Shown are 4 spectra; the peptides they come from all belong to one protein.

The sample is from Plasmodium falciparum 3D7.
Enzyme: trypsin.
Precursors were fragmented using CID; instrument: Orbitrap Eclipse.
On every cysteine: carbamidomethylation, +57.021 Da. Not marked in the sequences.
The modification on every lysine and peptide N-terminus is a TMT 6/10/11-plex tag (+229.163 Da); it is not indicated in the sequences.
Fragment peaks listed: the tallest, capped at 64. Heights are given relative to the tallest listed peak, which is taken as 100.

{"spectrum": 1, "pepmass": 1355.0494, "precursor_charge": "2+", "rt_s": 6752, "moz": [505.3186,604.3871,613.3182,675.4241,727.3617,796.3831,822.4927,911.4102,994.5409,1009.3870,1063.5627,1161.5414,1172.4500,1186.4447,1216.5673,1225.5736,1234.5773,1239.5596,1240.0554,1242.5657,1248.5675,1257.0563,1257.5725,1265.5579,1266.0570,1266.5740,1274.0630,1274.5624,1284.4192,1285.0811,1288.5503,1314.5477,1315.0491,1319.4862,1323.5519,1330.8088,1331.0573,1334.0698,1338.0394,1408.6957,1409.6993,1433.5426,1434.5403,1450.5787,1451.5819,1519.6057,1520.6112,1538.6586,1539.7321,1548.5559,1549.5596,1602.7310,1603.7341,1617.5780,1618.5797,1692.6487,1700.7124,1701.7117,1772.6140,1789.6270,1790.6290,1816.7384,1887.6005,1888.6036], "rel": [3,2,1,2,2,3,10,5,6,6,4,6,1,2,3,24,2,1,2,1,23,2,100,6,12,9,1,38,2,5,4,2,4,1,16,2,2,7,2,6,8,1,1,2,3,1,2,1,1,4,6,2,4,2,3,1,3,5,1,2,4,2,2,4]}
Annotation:
505.3186 → y2
604.3871 → y3
613.3182 → b3
675.4241 → y4
727.3617 → b4
796.3831 → b5-H3PO4
822.4927 → y5
911.4102 → b6-H3PO4
994.5409 → y7
1009.3870 → b6
1063.5627 → y8-H3PO4
1161.5414 → y8
1172.4500 → b7
1319.4862 → b8
1450.5787 → b10-H3PO4
1451.5819 → b10-H3PO4 M+1
1520.6112 → y11-NH3
1548.5559 → b10
1549.5596 → b10 M+1
1602.7310 → y12-H3PO4
1603.7341 → y12-H3PO4 M+1
1617.5780 → b11-H3PO4
1618.5797 → b11-H3PO4 M+1
1700.7124 → y12
1701.7117 → y12 M+1
1789.6270 → b13-H3PO4
1790.6290 → b13-H3PO4 M+1
1887.6005 → b13
1888.6036 → b13 M+1
Proposed peptide: YGYNS[Phospho]DYM[Oxidation]NDS[Phospho]GDFAVEK
Assignment confidence: very strong

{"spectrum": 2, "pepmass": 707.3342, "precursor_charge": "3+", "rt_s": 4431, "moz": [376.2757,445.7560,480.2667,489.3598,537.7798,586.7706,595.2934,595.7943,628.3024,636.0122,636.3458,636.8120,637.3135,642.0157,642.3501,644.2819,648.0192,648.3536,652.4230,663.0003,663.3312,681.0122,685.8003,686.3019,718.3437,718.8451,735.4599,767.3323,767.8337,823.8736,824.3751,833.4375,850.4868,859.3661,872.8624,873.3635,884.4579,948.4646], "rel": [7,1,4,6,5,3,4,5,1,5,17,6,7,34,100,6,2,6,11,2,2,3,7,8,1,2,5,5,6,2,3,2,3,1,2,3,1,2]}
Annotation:
376.2757 → y1
445.7560 → b5^2
480.2667 → b6-H3PO4^2
489.3598 → y2
537.7798 → b7-H3PO4^2
586.7706 → b7^2
595.2934 → b8-H3PO4^2
595.7943 → b8-H3PO4^2 M+1
644.2819 → b8^2
652.4230 → y3
685.8003 → b9-H3PO4^2
686.3019 → b9-H3PO4^2 M+1
735.4599 → y4-H3PO4
767.3323 → b10-H3PO4^2
767.8337 → b10-H3PO4^2 M+1
823.8736 → b11-H3PO4^2
824.3751 → b11-H3PO4^2 M+1
833.4375 → y4
850.4868 → y5-H3PO4
872.8624 → b11^2
873.3635 → b11^2 M+1
948.4646 → y5
Proposed peptide: INRYNS[Phospho]DDT[Phospho]YIK
Assignment confidence: very strong

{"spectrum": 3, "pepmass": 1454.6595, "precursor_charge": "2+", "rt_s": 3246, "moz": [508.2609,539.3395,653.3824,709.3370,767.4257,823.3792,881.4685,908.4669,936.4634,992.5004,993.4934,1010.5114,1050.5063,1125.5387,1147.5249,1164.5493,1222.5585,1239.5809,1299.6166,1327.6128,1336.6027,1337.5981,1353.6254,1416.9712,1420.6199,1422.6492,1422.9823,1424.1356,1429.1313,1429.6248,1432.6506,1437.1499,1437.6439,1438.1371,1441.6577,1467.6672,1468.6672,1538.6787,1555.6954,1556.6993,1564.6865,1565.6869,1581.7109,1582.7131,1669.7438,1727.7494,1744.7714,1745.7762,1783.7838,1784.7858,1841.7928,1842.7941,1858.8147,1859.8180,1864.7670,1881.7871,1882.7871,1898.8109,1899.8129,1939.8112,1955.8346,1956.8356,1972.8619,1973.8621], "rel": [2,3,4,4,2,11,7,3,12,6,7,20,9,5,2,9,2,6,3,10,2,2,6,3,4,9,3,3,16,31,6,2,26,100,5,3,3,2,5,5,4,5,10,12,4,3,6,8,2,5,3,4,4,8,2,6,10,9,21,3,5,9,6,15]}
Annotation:
508.2609 → b2
539.3395 → y2
653.3824 → y3
709.3370 → b4
767.4257 → y4
823.3792 → b5
881.4685 → y5
908.4669 → a6
936.4634 → b6
992.5004 → y6-H2O
993.4934 → y6-NH3
1010.5114 → y6
1050.5063 → b7
1125.5387 → y7
1147.5249 → b8-NH3
1164.5493 → b8
1222.5585 → y8-NH3
1239.5809 → y8
1299.6166 → a9
1327.6128 → b9
1336.6027 → y9-NH3
1337.5981 → y9-NH3 M+1
1353.6254 → y9
1441.6577 → b10
1467.6672 → y10
1468.6672 → y10 M+1
1538.6787 → b11-NH3
1555.6954 → b11
1556.6993 → b11 M+1
1564.6865 → y11-NH3
1565.6869 → y11-NH3 M+1
1581.7109 → y11
1582.7131 → y11 M+1
1669.7438 → b12
1727.7494 → y12-NH3
1744.7714 → y12
1745.7762 → y12 M+1
1783.7838 → b13
1784.7858 → b13 M+1
1841.7928 → y13-NH3
1842.7941 → y13-NH3 M+1
1858.8147 → y13
1859.8180 → y13 M+1
1881.7871 → b14-NH3
1882.7871 → b14-NH3 M+1
1898.8109 → b14
1899.8129 → b14 M+1
1955.8346 → y14-NH3
1956.8356 → y14-NH3 M+1
1972.8619 → y14
Proposed peptide: DYSNNINNYNNNNDENNNYK
Assignment confidence: very strong

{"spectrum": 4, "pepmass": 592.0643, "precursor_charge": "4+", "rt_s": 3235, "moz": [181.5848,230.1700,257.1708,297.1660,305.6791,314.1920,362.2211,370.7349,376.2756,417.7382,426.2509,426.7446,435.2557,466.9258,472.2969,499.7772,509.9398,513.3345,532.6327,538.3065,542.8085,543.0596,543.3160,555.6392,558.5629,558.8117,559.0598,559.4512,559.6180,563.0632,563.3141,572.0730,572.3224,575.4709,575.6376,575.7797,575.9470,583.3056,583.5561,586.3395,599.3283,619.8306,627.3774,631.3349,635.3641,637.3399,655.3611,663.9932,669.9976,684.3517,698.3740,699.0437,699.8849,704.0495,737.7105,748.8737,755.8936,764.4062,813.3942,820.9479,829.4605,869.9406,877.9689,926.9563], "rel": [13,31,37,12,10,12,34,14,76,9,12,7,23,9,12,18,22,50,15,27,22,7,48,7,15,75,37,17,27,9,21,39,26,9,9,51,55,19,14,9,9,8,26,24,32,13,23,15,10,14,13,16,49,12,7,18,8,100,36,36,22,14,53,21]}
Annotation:
230.1700 → tag ion
257.1708 → y2^2
305.6791 → y3-NH3^2
314.1920 → y3^2
362.2211 → y4-NH3^2
370.7349 → y4^2
376.2756 → y1
426.2509 → y5-H2O^2
426.7446 → y5-NH3^2
435.2557 → y5^2
472.2969 → b2
499.7772 → y6^2
513.3345 → y2
538.3065 → y9^3
586.3395 → b3
619.8306 → b6^2
627.3774 → y3
635.3641 → b7-H3PO4^2
655.3611 → b4-H3PO4
663.9932 → b12^3
684.3517 → b7^2
699.8849 → b8-H3PO4^2
748.8737 → b8^2
764.4062 → b9-H3PO4^2
813.3942 → b9^2
820.9479 → b10-H3PO4^2
869.9406 → b10^2
877.9689 → b11-H3PO4^2
926.9563 → b11^2
Proposed peptide: IENS[Phospho]QKEEELNHK
Assignment confidence: very strong

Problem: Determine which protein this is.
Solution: Ubiquitin carboxyl-terminal hydrolase 1, putative (PF3D7_0104300, Q8I296).